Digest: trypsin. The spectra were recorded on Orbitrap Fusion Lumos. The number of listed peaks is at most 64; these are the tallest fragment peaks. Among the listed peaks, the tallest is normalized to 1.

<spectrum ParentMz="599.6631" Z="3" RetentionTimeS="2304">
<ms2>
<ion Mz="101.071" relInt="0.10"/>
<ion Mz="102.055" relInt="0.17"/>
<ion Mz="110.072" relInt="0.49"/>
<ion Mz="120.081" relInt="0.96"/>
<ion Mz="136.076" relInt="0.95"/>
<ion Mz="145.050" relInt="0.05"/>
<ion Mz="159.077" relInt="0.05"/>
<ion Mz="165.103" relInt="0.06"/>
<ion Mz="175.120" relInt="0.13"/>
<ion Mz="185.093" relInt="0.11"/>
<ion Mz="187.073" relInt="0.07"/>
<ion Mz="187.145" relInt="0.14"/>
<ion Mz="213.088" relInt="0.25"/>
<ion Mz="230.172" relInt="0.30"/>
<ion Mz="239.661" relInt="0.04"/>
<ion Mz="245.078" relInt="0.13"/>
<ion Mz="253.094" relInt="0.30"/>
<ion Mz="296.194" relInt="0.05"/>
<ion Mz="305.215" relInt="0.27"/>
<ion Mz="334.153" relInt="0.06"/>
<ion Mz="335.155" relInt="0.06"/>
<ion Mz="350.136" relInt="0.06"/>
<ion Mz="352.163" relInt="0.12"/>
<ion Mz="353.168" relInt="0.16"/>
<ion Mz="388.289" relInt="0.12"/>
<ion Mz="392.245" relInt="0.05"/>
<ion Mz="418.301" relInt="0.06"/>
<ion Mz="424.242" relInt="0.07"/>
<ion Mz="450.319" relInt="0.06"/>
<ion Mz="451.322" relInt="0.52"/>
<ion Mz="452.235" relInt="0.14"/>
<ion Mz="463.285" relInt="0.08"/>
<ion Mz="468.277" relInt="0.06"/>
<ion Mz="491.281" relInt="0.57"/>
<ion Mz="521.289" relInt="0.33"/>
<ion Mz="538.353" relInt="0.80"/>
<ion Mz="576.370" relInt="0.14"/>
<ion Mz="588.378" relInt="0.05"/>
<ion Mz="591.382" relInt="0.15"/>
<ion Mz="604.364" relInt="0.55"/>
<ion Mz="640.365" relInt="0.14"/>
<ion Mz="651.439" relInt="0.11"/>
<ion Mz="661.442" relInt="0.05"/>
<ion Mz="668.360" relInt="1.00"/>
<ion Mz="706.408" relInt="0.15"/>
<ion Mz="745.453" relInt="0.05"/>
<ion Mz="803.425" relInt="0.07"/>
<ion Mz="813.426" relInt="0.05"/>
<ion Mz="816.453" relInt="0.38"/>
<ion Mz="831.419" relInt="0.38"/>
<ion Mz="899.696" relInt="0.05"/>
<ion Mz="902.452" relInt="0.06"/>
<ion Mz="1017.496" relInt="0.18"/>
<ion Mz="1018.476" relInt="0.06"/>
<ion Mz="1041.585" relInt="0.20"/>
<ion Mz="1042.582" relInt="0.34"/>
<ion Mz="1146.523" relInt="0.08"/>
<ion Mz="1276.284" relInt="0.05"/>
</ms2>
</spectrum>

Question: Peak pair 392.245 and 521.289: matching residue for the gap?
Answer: The difference is 129.044, which corresponds to glutamate (E), residue mass 129.043.

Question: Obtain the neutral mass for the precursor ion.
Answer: The expression (m/z − 1.00728) × 3 evaluates to 1795.967 Da.

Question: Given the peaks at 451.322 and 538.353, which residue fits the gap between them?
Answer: gap=87.031; residue=serine (S); residue mass=87.032

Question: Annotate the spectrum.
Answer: 451.322 (y1+ +K[+304.2071]), 538.353 (y2+ +S), 651.439 (y3+ +I), 392.245 (b1+ +[+304.2071]-S), 521.289 (b2+ +E), 668.360 (b3+ +F), 831.419 (b4+ +Y), 902.452 (b5+ +A), 1017.496 (b6+ +D), 1146.523 (b7+ +E), 813.426 (b4-H2O+), 640.365 (a3+), 803.425 (a4+), 159.077 (int(AD-CO)), 187.073 (int(AD)), 245.078 (int(DE)), 350.136 (int(YAD)), 102.055 (immonium E), 120.081 (immonium F), 136.076 (immonium Y), 305.215 (tag ion)

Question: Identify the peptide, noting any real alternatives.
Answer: [+304.2071]-SEFYADEISK[+304.2071]
Match confidence: 0.90